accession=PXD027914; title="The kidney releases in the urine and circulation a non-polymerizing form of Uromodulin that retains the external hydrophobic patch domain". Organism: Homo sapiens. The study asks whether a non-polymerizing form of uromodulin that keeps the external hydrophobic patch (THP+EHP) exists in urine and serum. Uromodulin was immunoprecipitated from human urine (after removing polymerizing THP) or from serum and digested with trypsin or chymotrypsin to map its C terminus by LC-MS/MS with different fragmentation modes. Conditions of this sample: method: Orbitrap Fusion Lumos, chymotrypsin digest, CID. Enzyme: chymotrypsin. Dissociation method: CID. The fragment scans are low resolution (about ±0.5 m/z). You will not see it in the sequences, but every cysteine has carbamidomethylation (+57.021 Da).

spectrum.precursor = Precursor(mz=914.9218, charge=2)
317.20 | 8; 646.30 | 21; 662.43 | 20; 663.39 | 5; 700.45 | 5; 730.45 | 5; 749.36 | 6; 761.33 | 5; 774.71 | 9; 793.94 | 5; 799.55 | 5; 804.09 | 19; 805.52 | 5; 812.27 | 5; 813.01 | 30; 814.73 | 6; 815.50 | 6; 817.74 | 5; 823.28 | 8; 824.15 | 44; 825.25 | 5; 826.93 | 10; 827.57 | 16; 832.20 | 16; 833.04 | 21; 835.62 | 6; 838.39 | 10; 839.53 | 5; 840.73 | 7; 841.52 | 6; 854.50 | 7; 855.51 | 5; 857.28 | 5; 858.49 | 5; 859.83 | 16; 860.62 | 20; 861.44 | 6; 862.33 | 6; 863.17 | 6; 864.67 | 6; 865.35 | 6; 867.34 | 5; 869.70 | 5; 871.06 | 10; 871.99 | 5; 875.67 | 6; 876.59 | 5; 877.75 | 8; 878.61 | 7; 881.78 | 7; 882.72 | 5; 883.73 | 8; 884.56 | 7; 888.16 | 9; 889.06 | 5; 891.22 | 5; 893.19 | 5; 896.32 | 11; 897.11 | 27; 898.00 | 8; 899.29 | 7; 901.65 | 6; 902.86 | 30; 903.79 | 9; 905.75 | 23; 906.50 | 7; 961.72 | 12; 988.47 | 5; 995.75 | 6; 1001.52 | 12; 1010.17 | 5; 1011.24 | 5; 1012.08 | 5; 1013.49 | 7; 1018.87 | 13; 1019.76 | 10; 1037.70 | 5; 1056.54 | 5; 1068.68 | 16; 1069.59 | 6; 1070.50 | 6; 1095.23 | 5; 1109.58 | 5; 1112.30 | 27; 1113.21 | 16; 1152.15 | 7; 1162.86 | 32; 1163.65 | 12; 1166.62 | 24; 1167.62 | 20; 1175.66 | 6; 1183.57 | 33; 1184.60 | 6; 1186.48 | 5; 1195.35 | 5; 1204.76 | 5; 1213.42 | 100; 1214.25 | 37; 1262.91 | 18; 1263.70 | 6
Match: GSVVTDSIHATDPDTGAW (0.75)
Measured neutral mass: 1827.829 Da
Explained peaks:
ion	m/z
y7	761.33
y8	862.33
y11	1183.57
b9	896.32
b11	1068.68
b17²⁺	813.01
y6 or b7	646.30
precursor-H2O²⁺	905.75
b11 M+1	1069.59
y11 M+1	1184.60